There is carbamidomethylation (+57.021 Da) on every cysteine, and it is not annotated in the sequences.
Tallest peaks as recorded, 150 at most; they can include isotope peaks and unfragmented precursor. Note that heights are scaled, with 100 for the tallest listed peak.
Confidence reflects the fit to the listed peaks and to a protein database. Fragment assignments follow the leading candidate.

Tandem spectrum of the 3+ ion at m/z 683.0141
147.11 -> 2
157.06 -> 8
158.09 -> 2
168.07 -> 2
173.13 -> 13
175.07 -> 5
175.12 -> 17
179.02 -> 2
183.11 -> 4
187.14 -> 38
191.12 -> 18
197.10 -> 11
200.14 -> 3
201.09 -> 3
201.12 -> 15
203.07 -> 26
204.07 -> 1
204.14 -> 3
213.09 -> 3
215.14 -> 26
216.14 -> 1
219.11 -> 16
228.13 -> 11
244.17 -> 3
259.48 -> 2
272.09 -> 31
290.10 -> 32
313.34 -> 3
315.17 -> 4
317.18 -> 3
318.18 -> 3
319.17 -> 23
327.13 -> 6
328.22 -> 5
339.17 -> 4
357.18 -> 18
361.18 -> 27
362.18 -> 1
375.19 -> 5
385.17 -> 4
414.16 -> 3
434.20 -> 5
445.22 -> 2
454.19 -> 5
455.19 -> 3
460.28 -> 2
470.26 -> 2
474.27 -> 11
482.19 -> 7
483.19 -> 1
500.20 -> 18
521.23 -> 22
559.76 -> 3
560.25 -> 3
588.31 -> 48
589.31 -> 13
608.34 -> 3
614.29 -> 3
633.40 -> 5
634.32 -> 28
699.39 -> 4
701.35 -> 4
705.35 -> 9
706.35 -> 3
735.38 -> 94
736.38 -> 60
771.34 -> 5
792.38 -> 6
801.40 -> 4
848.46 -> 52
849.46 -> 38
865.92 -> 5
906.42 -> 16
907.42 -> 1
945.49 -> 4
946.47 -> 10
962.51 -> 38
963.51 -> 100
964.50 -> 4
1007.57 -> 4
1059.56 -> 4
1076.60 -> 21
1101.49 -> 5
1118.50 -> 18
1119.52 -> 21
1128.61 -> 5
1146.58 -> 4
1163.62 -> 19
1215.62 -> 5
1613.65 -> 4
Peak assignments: 175.12 (y1 +R) | 319.17 (y3 +SG) | 434.20 (y4 +D) | 521.23 (y5 +S) | 634.32 (y6 +L) | 705.35 (y7 +A) | 792.38 (y8 +S) | 906.42 (y9 +N) | 1118.50 (y11 +PD) | 559.76 (y11 2+) | 215.14 (b2 +TL) | 328.22 (b3 +L) | 158.09 (y1-NH3) | 1101.49 (y11-NH3) | 964.50 (y19-H2O 2+) | 187.14 (a2) | 375.19 (int. LSSS) | 414.16 (int. PDNS) | 216.14 (b2 13C) | 706.35 (y7 13C) | 907.42 (y9 13C)
First choice: TLLSSSILNPDNSALSDSGR (very strong, 99%)
Formula: C84H143N25O34
Calculated mass: 2046.0229 Da
Share of listed intensity explained: 21%
Protein match: HAM1-like N-terminal domain-containing protein (SMACR_08338, A0A8S8ZQS4)
Species: Sordaria macrospora
Residues the ladder does not order: T1-L2, S4-N9, P10-D11, S18-G19
Probable second peptide in the scan: SDSLNLFNLGER, charge 2, m/z 682.84; its peaks: 203.07 (b2) | 290.10 (b3) | 361.18 (y3) | 474.27 (y4) | 588.31 (y5) | 735.38 (y6) | 848.46 (y7) | 962.51 (y8)

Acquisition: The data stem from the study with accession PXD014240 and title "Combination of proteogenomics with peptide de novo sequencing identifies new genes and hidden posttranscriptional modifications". The biological material was derived from Sordaria macrospora. Conditions of this sample: strain: R19027 (wild type); genotype: wild type; genome: PRJNA391581; material: mycelium; time: 7 days; medium: BMM liquid medium; method: trypsin digestion, pH 8. Digestion protease: trypsin.